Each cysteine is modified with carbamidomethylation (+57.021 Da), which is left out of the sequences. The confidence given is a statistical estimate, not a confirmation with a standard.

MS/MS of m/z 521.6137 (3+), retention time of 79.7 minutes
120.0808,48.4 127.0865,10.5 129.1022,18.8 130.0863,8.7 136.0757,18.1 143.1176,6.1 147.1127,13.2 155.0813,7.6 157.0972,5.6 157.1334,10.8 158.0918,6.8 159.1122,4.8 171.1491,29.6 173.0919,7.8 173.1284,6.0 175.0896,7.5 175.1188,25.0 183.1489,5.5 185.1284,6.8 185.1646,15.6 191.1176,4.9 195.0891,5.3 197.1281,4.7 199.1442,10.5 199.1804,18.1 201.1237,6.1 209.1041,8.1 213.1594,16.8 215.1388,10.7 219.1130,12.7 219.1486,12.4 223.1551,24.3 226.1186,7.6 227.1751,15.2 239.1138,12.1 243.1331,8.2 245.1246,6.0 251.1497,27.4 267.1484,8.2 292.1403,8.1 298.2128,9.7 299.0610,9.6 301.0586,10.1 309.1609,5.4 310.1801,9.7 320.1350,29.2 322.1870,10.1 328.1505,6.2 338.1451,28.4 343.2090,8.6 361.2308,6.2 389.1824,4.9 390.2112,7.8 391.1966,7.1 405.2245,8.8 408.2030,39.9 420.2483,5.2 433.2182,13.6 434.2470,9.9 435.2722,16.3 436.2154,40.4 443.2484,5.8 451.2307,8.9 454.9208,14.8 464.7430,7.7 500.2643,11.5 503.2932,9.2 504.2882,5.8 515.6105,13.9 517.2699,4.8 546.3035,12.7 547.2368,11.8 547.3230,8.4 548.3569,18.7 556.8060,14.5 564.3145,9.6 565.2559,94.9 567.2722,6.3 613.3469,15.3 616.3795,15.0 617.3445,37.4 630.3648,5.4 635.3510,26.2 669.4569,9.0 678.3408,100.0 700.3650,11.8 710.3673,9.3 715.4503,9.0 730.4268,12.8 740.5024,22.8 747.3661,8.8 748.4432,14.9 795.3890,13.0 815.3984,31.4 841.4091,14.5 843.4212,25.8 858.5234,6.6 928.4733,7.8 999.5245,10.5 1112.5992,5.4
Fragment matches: y1 +R (175.1188); y4 +SSS (436.2154); y5 +E (565.2559); y6 +I (678.3408); y7 +H (815.3984); y7^2 (408.2030); y8 +L (928.4733); y8^2 (464.7430); y9 +A (999.5245); y9^2 (500.2643); y10 +L (1112.5992); y10^2 (556.8060); y11^2 +L (613.3469); y12^3 +H (454.9208); b3 +EAH (338.1451); b4 +L (451.2307); b4^2 (226.1186); b5 +L (564.3145); b6 +A (635.3510); b7 +L (748.4432); b8^2 +H (443.2484); y1-NH3 (158.0918); y2-NH3 (245.1246); b3-H2O (320.1350); b4-H2O (433.2182); b5-H2O (546.3035); b6-H2O (617.3445); b7-H2O (730.4268); b8-H2O^2 (434.2470); a2 (173.0919); precursor-H2O^3 (515.6105); int(LA-CO) (157.1334); int(LA) (185.1284); int(LL-CO) (199.1804); int(AH) (209.1041); int(IE-CO) (215.1388); int(HL-CO) (223.1551); int(LL) (227.1751); int(IE) (243.1331); int(HL) (251.1497); int(LLA) (298.2128); int(AHL) (322.1870); int(AHLL) (435.2722)
Leading candidate: EAHLLALHIESSSR, 99%
Molecular formula: C67H111N21O22; Monoisotopic mass: 1561.8213 Da; Source protein: G2 and S phase-expressed protein 1 (GTSE1, Q9NYZ3); Position in protein: 104-117; Protein's organism: Homo sapiens

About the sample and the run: The sample material stems from Homo sapiens. The peptides come from proteins digested with trypsin. Dissociation method: HCD.